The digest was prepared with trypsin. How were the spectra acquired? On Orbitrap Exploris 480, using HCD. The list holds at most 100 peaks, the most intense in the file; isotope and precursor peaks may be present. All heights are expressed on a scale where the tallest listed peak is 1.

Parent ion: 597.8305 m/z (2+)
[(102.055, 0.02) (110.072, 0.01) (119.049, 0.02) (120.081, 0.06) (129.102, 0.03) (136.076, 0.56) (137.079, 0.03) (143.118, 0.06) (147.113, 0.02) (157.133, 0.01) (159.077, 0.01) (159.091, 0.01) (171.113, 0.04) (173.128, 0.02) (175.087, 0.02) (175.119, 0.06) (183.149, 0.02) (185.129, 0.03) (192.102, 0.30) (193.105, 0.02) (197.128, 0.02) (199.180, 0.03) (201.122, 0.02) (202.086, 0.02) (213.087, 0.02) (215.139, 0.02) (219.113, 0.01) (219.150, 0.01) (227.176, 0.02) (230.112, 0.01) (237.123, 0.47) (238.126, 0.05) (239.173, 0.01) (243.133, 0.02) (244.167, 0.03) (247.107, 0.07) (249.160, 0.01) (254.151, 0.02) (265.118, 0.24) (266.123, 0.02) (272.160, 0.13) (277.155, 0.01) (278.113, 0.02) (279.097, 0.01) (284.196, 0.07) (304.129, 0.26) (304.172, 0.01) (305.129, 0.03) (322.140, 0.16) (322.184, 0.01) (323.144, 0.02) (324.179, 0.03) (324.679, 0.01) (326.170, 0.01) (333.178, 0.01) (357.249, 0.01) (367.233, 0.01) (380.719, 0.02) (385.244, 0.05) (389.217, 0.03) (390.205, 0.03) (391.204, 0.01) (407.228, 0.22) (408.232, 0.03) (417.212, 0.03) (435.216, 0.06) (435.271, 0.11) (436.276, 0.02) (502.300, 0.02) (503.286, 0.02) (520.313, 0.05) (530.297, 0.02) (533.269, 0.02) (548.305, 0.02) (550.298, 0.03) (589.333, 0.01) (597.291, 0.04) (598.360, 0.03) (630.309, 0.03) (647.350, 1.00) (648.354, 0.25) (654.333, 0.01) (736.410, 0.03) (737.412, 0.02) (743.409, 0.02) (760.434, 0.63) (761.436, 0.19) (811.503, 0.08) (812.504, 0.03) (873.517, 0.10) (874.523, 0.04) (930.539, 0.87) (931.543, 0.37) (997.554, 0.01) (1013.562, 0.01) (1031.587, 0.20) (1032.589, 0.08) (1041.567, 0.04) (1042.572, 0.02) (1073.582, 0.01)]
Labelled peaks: 175.12 = y1, 322.18 = y2, 435.27 = y3, 550.30 = y4, 647.35 = y5, 324.18 = y5^2+, 760.43 = y6, 380.72 = y6^2+, 873.52 = y7, 930.54 = y8, 1031.59 = y9, 265.12 = b2, 322.14 = b3, 548.31 = b5, 533.27 = y4-17, 743.41 = y6-17, 247.11 = b2-18, 304.13 = b3-18, 417.21 = b4-18, 530.30 = b5-18, 237.12 = a2, 520.31 = a5, 143.12 = internal GI-28, 159.08 = internal TG, 171.11 = internal GI, 199.18 = internal IL-28, 213.09 = internal PD, 227.18 = internal IL, 254.15 = internal TGI-18, 272.16 = internal TGI, 284.20 = internal GIL, 326.17 = internal LPD, 385.24 = internal TGIL, 120.08 = imm(F), 136.08 = imm(Y), 137.08 = imm(Y) M+1, 238.13 = a2 M+1, 266.12 = b2 M+1, 305.13 = b3-18 M+1, 323.14 = b3 M+1, 324.68 = y5^2+ M+1, 436.28 = y3 M+1, 648.35 = y5 M+1, 761.44 = y6 M+1, 874.52 = y7 M+1, 931.54 = y8 M+1, 1032.59 = y9 M+1
Candidate: YTGILPDLFR [99%]
Modified residues: none
Molecular formula: C57H87N13O15
Monoisotopic mass: 1193.6445 Da
Precursor error: +1.7 ppm
Backbone bonds with an ion: 9 of 9
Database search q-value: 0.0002
Measured neutral mass: 1193.646 Da